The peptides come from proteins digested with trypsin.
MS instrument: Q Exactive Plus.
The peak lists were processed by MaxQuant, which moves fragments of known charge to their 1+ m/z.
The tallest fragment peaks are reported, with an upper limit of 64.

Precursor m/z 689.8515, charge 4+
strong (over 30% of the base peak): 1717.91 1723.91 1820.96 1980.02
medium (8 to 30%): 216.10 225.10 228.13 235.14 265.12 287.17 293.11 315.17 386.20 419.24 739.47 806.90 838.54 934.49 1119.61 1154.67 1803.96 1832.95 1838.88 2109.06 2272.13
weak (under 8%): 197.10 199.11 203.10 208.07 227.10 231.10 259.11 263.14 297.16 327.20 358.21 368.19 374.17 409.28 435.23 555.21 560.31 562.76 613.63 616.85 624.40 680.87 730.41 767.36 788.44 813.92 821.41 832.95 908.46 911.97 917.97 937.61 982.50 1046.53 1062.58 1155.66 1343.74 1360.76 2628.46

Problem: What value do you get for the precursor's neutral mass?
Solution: The expression (m/z − 1.00728) × 4 evaluates to 2755.377 Da.

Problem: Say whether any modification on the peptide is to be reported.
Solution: Yes. To be listed: carbamidomethylation on C20.

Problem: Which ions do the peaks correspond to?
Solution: b3 at 216.10 | internal AGV at 228.13 | a4 at 287.17 | b4-H2O at 297.16 | b4 at 315.17 | a5 at 358.21 | b5-H2O at 368.19 | b5 at 386.20 | y3 at 419.24 | internal YEFD at 555.21 | y9++ at 560.31 | y10++ at 616.85 | y11++ at 680.87 | y12++ at 730.41 | y6 at 821.41 | y16-NH3++ at 908.46 | y7 at 934.49 | y18-NH3++ at 1046.53 | y8 at 1062.58 | y9 at 1119.61 | y11-NH3 at 1343.74 | y11 at 1360.76 | y15 at 1717.91 | y16 at 1832.95 | y17 at 1980.02 | y18 at 2109.06 | y19 at 2272.13

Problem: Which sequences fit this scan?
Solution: SAGVAVYEFDGNSVQLGKLC[Carbamidomethyl]NKPFR
Match probability: 0.99

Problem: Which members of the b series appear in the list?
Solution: b3, b4 and b5.